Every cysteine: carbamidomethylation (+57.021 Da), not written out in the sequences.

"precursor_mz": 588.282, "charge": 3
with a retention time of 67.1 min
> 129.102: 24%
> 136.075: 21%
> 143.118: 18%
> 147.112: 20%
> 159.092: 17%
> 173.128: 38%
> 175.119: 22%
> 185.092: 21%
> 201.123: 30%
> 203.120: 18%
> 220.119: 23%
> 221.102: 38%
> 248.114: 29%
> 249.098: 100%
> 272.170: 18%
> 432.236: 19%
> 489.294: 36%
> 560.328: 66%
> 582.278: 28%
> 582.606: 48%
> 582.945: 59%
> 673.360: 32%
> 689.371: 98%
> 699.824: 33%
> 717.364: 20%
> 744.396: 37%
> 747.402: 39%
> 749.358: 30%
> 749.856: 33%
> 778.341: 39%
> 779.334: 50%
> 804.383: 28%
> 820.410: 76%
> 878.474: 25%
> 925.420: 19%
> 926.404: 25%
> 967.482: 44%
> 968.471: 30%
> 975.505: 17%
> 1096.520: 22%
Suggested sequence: QHVGSSAEFMEAWRK (99%)
PTMs: none; Share of listed intensity explained: 64%; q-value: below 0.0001; Taxon: Mus musculus; Neutral mass: 1761.824 Da; Residues whose order the peaks leave open: Q1-H2, G4-A7, W13-R14
What each peak is:
- y1-H2O, 129.102
- y1, 147.112
- imm. W, 159.092
- b2-H2O, 248.114
- b2-NH3, 249.098
- y3, 489.294
- y4, 560.328
- parent-H2O+++, 582.278
- parent-NH3+++, 582.606
- parent-NH3+++ isotope, 582.945
- y5, 689.371
- y12++, 699.824
- y13++, 749.358
- y13++ isotope, 749.856
- b8-H2O, 778.341
- b8-NH3, 779.334
- y6, 820.410
- b9-H2O, 925.420
- b9-NH3, 926.404
- y7, 967.482
- y8, 1096.520

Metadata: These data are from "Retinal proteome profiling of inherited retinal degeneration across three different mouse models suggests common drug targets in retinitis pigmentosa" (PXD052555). Source species: Mus musculus. Sample conditions: material: retina; genotype: Pde6b rd10 homozygous; health: retinitis pigmentosa model; time: postnatal day 38; setting: dark rearing to postnatal day 28, then cyclic light rearing for 9 days; sex: male. Digest: trypsin. Instrument = Q Exactive; fragmentation = HCD.